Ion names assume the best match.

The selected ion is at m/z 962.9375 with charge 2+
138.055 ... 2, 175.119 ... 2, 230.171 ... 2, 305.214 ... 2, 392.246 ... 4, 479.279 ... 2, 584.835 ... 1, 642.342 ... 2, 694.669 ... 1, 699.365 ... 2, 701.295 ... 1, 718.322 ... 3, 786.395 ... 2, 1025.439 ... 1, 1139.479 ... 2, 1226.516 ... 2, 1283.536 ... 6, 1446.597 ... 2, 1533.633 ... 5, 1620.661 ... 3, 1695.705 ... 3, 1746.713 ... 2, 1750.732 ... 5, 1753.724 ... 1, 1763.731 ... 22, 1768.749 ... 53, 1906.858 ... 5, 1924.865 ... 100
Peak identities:
y(1)+	175.12
tag ion	305.21
b(1)+	392.25
b(2)+	479.28
b(3)+	642.34
b(4)+	699.37
y(10)-NH3+	701.30
y(10)+	718.32
b(5)+	786.40
y(13)+	1025.44
y(15)+	1139.48
y(16)+	1226.52
y(17)+	1283.54
y(18)+	1446.60
y(19)+	1533.63
prec+	1924.87
Best match: (+304.21)-SSYGSGGGSYGSGGGGGGGR
Probability: 90%
Also possible: -
Modifications: a TMTpro tag on the N-terminus; Monoisotopic mass: 1923.8632 Da; Mass error: -1.4 ppm; Share of listed intensity explained: 58%; Backbone bonds with an ion: 8 of 19; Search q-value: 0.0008; Protein match: Keratin, type II cytoskeletal 1 (KRT1, P04264); Protein's organism: Homo sapiens

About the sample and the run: The sample was prepared from Python bivittatus. Ventricle lysed in SDS buffer, reduced/alkylated, SP3 digestion with Lys-C/trypsin, TMTpro 16-plex labelling, high-pH reversed-phase fractionation into 12 fractions, nano C18 LC on Q Exactive HF-X, HCD MS2 data-dependent top-15. Sample details: material: heart ventricle tissue; mixed: pooled feeding timepoints (TMT multiplex). The proteins had been digested by trypsin. MS used: Q Exactive HF-X. These are deconvoluted peaks, so an ion of higher charge, the precursor included, can appear at its 1+ m/z.